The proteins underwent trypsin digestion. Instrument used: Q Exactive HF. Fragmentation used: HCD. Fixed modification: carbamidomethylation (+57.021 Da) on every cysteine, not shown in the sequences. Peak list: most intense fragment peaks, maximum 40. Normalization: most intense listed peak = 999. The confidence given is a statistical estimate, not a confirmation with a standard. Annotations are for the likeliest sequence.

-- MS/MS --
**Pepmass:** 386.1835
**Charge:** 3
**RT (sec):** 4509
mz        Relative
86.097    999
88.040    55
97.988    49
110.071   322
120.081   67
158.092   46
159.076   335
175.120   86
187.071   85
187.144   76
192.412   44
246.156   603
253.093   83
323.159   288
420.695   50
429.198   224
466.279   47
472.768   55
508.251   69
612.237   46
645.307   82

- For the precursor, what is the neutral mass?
  Multiplying (m/z − 1.00728) by 3 gives a neutral mass of 1155.529 Da.

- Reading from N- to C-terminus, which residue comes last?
  The residue is arginine (R).

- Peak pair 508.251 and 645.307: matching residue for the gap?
  The gap equals 137.056 and corresponds to histidine (H), which has a residue mass of 137.059.

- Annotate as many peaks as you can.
  y(1)+: 175.120
y(2)+: 246.156
y(4)+: 508.251
y(5)+: 645.307
y(5)++: 323.159
y(7)++: 429.198
b(2)+: 187.071
y(1)-NH3+: 158.092
a(1)+: 88.040
a(2)+: 159.076
internal DH: 253.093
internal PDHFD: 612.237
imm(L/I): 86.097
imm(H): 110.071
imm(F): 120.081

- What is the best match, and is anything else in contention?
  DAIPDHFDAR
Posterior probability: 0.99
Other candidates: none

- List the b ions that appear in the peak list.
  b2.

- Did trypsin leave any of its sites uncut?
  There are none.